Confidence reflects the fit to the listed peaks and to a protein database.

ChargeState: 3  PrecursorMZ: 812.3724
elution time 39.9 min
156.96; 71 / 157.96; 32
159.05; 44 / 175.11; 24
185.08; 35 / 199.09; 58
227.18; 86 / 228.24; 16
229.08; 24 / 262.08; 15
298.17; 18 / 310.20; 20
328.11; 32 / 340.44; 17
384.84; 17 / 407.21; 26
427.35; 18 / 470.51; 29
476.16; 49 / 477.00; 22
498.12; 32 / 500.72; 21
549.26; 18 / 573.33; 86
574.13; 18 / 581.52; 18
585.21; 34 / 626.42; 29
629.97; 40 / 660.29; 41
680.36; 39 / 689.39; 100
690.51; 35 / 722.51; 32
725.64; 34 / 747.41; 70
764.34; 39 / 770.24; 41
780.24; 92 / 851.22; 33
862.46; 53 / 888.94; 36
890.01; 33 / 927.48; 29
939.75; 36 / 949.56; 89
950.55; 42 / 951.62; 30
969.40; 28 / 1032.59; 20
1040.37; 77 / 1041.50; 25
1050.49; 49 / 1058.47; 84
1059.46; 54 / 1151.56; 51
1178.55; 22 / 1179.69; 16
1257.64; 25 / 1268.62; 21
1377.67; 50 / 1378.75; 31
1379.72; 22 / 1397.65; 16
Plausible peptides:
1) HTGMASIDSSAPETTSDSSPTLSR: 0.99
PTMs: none
Matched intensity: 44%
Backbone bonds with an ion: 14 of 23
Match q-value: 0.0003
Neutral mass: 2434.095 Da
Residues the ladder does not order: H1-A5, I7-D8, S9-A11, P12-E13, T21-L22
Assigned peaks:
689.39 → y13++
949.56 → y9
573.33 → y5
1058.47 → b11
747.41 → y7
1059.46 → b11 13C
862.46 → y8
1151.56 → y11
1377.67 → y13
1050.49 → y10
476.16 → y4
950.55 → y9 13C
660.29 → y6
680.36 → b7-H2O or y13-H2O++
585.21 → b6
498.12 → b5
1378.75 → y13 13C
969.40 → b10-H2O or y19++
407.21 → b8++
175.11 → y1
1032.59 → y10-H2O
262.08 → y2

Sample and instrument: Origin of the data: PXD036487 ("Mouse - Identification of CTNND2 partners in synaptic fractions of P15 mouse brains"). The sample comes from Mus musculus. Experimental condition: strain: Swiss; material: brain synaptic membrane fraction; time: postnatal day 15. Cleaved with trypsin. Instrument = Orbitrap Fusion; fragmentation = HCD. Fragments were measured at unit resolution, so match them within 0.5 m/z.